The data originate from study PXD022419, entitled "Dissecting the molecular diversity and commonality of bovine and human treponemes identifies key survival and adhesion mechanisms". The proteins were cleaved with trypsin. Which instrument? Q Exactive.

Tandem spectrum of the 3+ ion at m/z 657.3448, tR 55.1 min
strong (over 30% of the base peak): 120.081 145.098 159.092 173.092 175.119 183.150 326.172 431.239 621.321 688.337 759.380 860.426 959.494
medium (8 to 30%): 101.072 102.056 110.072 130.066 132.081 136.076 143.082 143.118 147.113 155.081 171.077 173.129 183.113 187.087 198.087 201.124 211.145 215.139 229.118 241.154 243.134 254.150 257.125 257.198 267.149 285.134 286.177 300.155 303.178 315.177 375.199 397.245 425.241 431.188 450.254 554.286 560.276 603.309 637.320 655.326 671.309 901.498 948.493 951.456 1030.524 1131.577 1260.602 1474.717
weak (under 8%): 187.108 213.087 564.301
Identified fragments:
175.12	y1
303.18	y2
431.24	y3
560.28	y4
688.34	y5
759.38	y6
860.43	y7
959.49	y8
1030.52	y9
1131.58	y10
1474.72	y13
173.09	b2
286.18	b3
671.31	y5-NH3
155.08	b2-H2O
145.10	a2
326.17	internal PID
425.24	internal PIDV
554.29	internal PIDVE
655.33	internal PIDVET
101.07	immonium Q
102.06	immonium E
Proposed sequence: TAIPIDVETAVTAQEQQR (confidence 0.99)
Theoretical neutral mass: 1969.0116 Da
Error: +0.5 ppm
Intensity explained: 50%
Bond coverage: 13 of 17
From protein: DUF192 domain-containing protein (HMPREF9195_01481, A0AA87TES9)
Position in protein: 51-68
Precursor neutral mass: 1969.013 Da
Order taken from the database: T1-A2, P4-I5, D6-E8